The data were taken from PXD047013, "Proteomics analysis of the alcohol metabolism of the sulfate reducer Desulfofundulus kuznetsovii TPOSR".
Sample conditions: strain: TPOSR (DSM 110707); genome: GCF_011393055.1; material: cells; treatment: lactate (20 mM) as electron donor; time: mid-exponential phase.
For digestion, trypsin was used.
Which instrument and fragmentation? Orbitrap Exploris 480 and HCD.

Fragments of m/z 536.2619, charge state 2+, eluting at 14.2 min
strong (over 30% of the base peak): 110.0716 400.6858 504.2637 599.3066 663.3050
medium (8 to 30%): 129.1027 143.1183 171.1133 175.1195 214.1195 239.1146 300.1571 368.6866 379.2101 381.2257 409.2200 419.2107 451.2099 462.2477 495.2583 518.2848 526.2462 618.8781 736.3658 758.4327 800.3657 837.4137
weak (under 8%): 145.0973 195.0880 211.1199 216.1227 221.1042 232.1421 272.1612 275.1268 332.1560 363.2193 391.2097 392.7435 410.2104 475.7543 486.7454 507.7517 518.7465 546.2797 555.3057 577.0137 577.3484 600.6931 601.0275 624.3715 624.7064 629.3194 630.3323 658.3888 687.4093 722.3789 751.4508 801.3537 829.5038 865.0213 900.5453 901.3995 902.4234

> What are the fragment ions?
175.1195 [y1+] | 232.1421 [y2+] | 379.2101 [y3+] | 526.2462 [y4+] | 663.3050 [y5+] | 332.1560 [y5++] | 800.3657 [y6+] | 400.6858 [y6++] | 451.2099 [y7++] | 507.7517 [y8++] | 171.1133 [b2+] | 272.1612 [b3+] | 409.2200 [b4+] | 546.2797 [b5+] | 462.2477 [y4-CH4SO+] | 599.3066 [y5-CH4SO+] | 300.1571 [y5-CH4SO++] | 736.3658 [y6-CH4SO+] | 368.6866 [y6-CH4SO++] | 837.4137 [y7-CH4SO+] | 419.2107 [y7-CH4SO++] | 475.7543 [y8-CH4SO++] | 391.2097 [b4-H2O+] | 629.3194 [b6-CH4SO+] | 143.1183 [a2+] | 381.2257 [a4+] | 518.2848 [a5+] | 504.2637 [parent-CH4SO++] | 110.0716 [Imm-H]

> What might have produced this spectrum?
- GLTHHM(ox)FGR (0.99)

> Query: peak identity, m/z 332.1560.
The ion at m/z 332.1560 is y5++, corresponding to the last 5 residues (HMFGR), charge 2+.